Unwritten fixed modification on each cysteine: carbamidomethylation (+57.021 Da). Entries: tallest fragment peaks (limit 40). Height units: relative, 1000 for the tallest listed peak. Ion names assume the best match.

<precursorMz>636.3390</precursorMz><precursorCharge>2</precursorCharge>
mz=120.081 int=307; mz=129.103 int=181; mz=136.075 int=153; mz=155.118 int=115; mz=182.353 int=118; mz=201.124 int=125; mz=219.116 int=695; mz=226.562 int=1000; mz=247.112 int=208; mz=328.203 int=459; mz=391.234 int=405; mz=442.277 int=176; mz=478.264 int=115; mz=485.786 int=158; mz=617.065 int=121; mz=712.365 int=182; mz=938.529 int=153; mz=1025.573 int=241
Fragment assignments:
391.234 → y3 +PFK
478.264 → y4 +S
712.365 → y6 +SF
938.529 → y8 +LI
1025.573 → y9 +S
247.112 → b2 +M[Oxidation]V
129.103 → y1-H2O
219.116 → a2
201.124 → int(SL)
120.081 → F immonium
Rank 1: M[Oxidation]VSLISFSPFK - 0.99
PTMs: oxidation on M1 | Calculated monoisotopic mass: 1270.6631 Da | Error: +0.2 ppm | Cleavages seen: 5 of 10 | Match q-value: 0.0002 | Order not shown by the fragments: M1-V2, S6-F7, P9-K11

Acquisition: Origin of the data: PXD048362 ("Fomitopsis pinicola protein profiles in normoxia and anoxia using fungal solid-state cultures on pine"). The material is from Fomitopsis pinicola. Proteins were cut into peptides with trypsin. The mass spectrometer used for acquisition was Orbitrap Exploris 480.